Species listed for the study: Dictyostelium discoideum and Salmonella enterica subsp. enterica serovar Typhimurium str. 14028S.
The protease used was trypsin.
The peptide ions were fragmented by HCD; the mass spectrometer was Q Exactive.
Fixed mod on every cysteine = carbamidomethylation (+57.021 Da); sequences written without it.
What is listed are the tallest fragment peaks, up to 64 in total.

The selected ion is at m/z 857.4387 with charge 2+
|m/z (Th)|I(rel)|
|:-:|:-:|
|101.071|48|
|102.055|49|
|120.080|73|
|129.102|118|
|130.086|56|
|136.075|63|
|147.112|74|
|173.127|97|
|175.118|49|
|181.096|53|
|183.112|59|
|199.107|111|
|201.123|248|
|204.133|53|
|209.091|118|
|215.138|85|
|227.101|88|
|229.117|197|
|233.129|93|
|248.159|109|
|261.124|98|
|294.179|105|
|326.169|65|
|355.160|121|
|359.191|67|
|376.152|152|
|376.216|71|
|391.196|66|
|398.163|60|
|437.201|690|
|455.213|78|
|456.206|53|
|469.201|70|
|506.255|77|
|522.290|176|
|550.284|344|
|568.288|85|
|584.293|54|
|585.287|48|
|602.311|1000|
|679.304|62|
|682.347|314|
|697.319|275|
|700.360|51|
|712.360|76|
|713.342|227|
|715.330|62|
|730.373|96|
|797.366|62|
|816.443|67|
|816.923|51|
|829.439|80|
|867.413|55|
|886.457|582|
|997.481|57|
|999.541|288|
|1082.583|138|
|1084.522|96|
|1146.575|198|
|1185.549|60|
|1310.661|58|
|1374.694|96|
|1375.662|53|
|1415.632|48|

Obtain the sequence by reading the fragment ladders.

In neutral form, the 2+ precursor at m/z 857.4387 has a mass of 1712.863 Da.

Take water plus a proton (19.018) as the start and read the y series from the C-terminus:
y1 147.112: +128.094 = K
y2 248.159: +101.047 = T
y3 376.216: +128.057 = Q
y5 602.311: +226.095 = possibly E + P
y6 730.373: +128.062 = Q
y7 829.439: +99.066 = V
y8 886.457: +57.018 = G
y9 999.541: +113.084 = L/I
y10 1146.575: +147.034 = M(+15.99)
y12 1374.694: +228.119 = possibly D + L/I, or E + V
Subtract the last y ion from the whole peptide (MH+): 339.18 = a stretch of undetermined residues

In the b series, reading runs from the N-terminus and begins at a proton (1.007):
b2 227.101: +226.094 = possibly E + P
b4 455.213: +228.112 = possibly D + L/I, or E + V, or M + P
b5 568.288: +113.075 = L/I
b6 715.330: +147.042 = M(+15.99)

The complement of y 1374.694 lies 113.08 from b 227.101: L/I
The complement of y 1374.694 lies 115.03 from b 455.213: D

These singly charged ions give only part of the sequence: [226.094]LDLM[Oxidation]LGVQ[226.095]QTK. L stands for leucine or isoleucine, which have the same mass.

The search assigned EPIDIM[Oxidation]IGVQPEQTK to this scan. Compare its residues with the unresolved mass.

226.094 Da is EP, whose residues add up to 226.095.
226.095 Da is PE, whose residues add up to 226.095.
Peptide mass: 1712.865 Da (calculated).

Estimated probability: 0.99
Assigned peaks: 147.11 [y1], 248.16 [y2], 376.22 [y3], 602.31 [y5], 730.37 [y6], 829.44 [y7], 886.46 [y8], 999.54 [y9], 1146.58 [y10], 1374.69 [y12], 227.10 [b2], 455.21 [b4], 568.29 [b5], 715.33 [b6], 129.10 [y1-H2O], 130.09 [y1-NH3], 359.19 [y3-NH3], 584.29 [y5-H2O], 585.29 [y5-NH3], 712.36 [y6-H2O], 713.34 [y6-NH3], 1082.58 [y10-CH4SO], 209.09 [b2-H2O], 437.20 [b4-H2O], 550.28 [b5-H2O], 697.32 [b6-H2O], 867.41 [b8-H2O], 102.06 [a1], 199.11 [a2], 201.12 [ID-CO internal], 229.12 [ID internal], 233.13 [IM[Oxidation]-CO internal], 261.12 [IM[Oxidation] internal], 326.17 [PID internal], 355.16 [QPE internal], 376.15 [DIM[Oxidation] internal], 456.21 [PEQT internal], 101.07 [Q immonium]